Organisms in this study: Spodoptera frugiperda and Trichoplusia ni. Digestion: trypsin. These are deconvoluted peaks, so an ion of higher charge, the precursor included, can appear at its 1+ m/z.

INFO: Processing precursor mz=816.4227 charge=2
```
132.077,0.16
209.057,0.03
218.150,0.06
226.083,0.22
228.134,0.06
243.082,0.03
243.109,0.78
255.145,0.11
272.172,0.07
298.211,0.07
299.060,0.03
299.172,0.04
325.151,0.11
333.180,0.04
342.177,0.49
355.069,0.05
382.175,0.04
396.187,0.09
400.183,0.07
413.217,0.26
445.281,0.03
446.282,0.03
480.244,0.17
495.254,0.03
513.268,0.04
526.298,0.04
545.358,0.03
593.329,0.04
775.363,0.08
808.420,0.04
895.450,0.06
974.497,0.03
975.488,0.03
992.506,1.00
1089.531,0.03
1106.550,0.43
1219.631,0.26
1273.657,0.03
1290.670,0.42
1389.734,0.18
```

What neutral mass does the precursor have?
With 1.00728 as the proton mass, (m/z − 1.00728) × 2 = 1630.831 Da.

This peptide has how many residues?
Length: 15 residues.

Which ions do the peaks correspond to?
y2	218.150
b2-17	226.083
int QV	228.134
b2	243.109
int QVA	299.172
b3-17	325.151
y3	333.180
b3	342.177
b4-17	396.187
int PSNT	400.183
b4	413.217
y4	480.244
int PSNTI	513.268
b5	526.298
y5	593.329
y7	808.420
y8	895.450
y9-18	974.497
y9	992.506
y10-17	1089.531
y10	1106.550
y11	1219.631
y12	1290.670
y13	1389.734

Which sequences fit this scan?
  NQVALNPSNTIFDAK | 0.99

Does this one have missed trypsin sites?
No site was missed.

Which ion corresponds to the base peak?
The peak at m/z 992.506 is assigned to y9, which represents the last 9 residues (PSNTIFDAK), charge 1+.

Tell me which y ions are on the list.
y2, y3, y4, y5, y7, y8, y9, y10, y11, y12 and y13.